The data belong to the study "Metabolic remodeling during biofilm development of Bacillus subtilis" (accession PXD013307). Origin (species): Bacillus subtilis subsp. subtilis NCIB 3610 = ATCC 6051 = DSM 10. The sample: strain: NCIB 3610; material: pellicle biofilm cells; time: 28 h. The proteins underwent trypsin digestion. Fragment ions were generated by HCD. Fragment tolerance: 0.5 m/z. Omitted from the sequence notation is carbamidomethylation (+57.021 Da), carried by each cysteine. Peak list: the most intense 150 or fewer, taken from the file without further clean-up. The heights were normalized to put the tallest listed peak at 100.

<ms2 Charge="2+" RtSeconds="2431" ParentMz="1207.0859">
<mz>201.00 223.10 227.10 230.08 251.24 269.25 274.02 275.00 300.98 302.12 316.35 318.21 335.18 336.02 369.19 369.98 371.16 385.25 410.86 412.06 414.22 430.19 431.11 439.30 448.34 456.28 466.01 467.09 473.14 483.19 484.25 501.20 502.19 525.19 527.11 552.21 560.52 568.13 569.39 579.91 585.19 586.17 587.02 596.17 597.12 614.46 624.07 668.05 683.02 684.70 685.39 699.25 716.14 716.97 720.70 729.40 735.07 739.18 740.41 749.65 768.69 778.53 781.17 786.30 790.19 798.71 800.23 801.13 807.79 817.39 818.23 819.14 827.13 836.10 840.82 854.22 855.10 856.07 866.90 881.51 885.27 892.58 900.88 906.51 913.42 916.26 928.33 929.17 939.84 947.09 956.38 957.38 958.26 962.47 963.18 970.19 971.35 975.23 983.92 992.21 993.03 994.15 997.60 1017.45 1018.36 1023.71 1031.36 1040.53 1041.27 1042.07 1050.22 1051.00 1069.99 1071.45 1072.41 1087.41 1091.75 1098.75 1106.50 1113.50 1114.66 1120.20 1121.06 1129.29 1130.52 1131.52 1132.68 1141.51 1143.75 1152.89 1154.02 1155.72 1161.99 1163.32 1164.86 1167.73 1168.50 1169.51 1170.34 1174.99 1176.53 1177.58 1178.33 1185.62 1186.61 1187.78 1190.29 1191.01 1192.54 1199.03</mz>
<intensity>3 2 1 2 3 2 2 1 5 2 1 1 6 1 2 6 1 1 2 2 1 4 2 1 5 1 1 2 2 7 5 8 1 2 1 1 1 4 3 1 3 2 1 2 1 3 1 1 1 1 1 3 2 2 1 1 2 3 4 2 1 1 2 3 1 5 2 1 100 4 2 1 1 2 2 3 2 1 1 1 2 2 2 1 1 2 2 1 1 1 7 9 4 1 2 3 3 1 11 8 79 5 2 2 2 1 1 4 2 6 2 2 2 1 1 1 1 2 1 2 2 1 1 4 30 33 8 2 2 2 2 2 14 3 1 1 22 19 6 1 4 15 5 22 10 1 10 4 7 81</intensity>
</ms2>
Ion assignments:
- b2+, 201.00
- y2+, 335.18
- b5-H2O+, 483.19
- b5+, 501.20
- b5+ isotope, 502.19
- y4-NH3+, 568.13
- y4+, 585.19
- y4+ isotope, 586.17
- y5-NH3+, 699.25
- y5+, 716.14
- y13++, 807.79
- y6+, 817.39
- y6+ isotope, 818.23
- b9+, 956.38
- y16++, 957.38
- y17++, 992.21
- y9+, 1130.52
- b11+, 1168.50
- b11+ isotope, 1169.51
- parent-NH3++, 1199.03
Candidate: SINDAIADRPDDLTVTMHICR
Probability: 0.99
Other contenders: none in contention
Monoisotopic mass: 2412.1526 Da
Error: +1.9 ppm
Cleavages seen: 11 of 20
Protein's organism: Bacillus subtilis
Measured neutral mass: 2412.157 Da
Residues the ladder does not order: S1-I2, N3-D4, I6-D8, P10-D11, L13-V15, H18-I19, C20-R21